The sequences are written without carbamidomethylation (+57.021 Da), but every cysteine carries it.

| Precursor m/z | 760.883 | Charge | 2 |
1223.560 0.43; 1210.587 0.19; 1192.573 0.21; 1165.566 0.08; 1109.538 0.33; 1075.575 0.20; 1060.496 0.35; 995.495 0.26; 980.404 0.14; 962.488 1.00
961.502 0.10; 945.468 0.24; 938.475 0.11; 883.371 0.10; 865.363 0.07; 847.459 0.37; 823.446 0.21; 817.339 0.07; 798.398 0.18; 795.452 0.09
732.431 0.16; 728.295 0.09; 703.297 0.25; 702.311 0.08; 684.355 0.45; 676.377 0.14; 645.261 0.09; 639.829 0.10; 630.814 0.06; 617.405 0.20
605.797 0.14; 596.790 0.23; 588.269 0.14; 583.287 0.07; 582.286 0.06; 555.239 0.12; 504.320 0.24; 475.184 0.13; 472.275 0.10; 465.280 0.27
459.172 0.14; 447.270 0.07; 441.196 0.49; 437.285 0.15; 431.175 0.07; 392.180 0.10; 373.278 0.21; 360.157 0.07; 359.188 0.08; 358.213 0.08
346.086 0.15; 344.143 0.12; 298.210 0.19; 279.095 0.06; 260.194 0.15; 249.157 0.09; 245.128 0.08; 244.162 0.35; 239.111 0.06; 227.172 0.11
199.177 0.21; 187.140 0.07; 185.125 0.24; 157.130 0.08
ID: ALIYDFNPDLDPK - confident
Mods: none
Molecular formula: C71H105N15O22
Monoisotopic mass: 1519.7559 Da
Share of listed intensity explained: 30%
Cleavages seen: 9 of 12
Precursor neutral mass: 1519.751 Da
Ions assigned: 244.162: y2 +PK, 359.188: y3 +D, 472.275: y4 +L, 684.355: y6 +PD, 798.398: y7 +N, 945.468: y8 +F, 1060.496: y9 +D, 1223.560: y10 +Y, 185.125: b2 +AL, 298.210: b3 +I, 157.130: a2, 344.143: int DLD, 392.180: int IYD, 441.196: int PDLD
Probably co-isolated: IITHPNFNGNTLDNDIMLIK [z=3] - 373.278: y3, 465.280: b4, 504.320: y4, 617.405: y5, 676.377: b6, 732.431: y6, 823.446: b7, 961.502: y8

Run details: Species sampled: Pseudomonas phage LUZ19. Protein cleavage by trypsin. The experiment used impact II as its mass spectrometer.